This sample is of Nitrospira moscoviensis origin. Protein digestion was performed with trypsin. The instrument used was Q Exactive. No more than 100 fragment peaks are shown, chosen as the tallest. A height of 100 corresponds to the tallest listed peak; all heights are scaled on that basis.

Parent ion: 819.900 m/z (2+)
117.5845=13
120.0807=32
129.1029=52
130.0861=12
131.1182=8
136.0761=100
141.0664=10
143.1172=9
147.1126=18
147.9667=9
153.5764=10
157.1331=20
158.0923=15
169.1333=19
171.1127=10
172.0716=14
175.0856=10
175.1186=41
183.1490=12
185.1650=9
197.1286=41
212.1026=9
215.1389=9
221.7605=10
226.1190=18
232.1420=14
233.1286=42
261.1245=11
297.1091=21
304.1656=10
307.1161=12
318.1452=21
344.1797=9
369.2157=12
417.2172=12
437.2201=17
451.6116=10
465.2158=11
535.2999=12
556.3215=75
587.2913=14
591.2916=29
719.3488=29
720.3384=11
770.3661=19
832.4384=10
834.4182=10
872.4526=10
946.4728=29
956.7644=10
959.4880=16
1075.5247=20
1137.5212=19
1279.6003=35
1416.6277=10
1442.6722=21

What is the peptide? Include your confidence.
1. VPYGFENIQSSQNR - 99%

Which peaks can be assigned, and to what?
y1+ 175.1186; y5+ 591.2916; y6+ 719.3488; y7+ 832.4384; y8+ 946.4728; y9+ 1075.5247; y11+ 1279.6003; y12+ 1442.6722; y13++ 770.3661; b2+ 197.1286; b4+ 417.2172; y1-NH3+ 158.0923; a2+ 169.1333; internal-PY-CO 233.1286; internal-PY 261.1245; internal-PYG 318.1452; internal-PYGF 465.2158; imm F 120.0807; imm Y 136.0761

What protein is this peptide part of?
Secreted protein (NITMOv2_4759, A0A0K2GJJ5), residues 180 to 193.

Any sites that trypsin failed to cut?
None present.